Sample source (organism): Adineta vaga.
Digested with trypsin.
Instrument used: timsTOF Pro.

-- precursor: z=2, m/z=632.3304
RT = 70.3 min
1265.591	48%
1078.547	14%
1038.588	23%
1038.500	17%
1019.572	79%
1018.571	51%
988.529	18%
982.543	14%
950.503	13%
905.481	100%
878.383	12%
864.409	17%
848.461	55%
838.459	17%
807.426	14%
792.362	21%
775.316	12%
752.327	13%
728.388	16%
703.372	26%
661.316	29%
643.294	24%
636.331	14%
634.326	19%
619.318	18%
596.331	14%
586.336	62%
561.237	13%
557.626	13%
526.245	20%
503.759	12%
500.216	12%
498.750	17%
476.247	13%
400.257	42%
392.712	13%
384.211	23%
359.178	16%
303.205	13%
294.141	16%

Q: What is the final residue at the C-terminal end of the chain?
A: The residue is lysine (K).

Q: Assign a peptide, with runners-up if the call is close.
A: NMLGYVWPVGK
Estimated probability: 0.99

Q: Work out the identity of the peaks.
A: 303.205 is y3, 359.178 is b3, 400.257 is y4, 586.336 is y5, 848.461 is y7, 864.409 is b7, 905.481 is y8, 1018.571 is y9

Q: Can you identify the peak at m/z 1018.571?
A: For m/z 1018.571, the assignment is y9: the last 9 residues (LGYVWPVGK), charge 1+.

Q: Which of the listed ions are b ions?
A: b3 and b7.